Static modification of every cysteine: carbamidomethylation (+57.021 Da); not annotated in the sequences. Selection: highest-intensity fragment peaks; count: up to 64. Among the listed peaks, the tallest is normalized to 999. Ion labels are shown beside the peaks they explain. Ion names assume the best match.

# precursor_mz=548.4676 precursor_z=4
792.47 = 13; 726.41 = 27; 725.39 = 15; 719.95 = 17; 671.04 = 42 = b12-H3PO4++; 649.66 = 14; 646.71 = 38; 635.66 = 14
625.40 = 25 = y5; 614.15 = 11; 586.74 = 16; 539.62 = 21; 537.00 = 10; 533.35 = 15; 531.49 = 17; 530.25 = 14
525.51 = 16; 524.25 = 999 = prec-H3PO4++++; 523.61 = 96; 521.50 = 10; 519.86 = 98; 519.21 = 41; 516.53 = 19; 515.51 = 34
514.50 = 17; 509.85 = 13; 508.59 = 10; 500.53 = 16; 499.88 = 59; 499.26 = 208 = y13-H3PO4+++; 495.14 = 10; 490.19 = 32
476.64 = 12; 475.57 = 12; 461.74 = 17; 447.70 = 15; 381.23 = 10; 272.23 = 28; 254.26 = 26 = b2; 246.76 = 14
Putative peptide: RPDTES[Phospho]AEHS[Phospho]PAQDEPHK
Estimated probability: 50%
Also possible: RPDT[Phospho]ESAEHS[Phospho]PAQDEPHK, 25%; RPDT[Phospho]ES[Phospho]AEHSPAQDEPHK, 15%
The doubt is over which residue is modified.

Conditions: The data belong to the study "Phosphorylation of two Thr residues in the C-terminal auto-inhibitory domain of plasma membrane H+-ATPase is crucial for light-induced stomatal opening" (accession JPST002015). The sample was taken from Arabidopsis thaliana. Sample details: material: guard cell protoplasts; extract: phosphopeptides (HAMMOC enrichment). Cleaved with trypsin. Data were collected on LTQ Orbitrap. Fragments were measured at unit resolution, so match them within 0.5 m/z.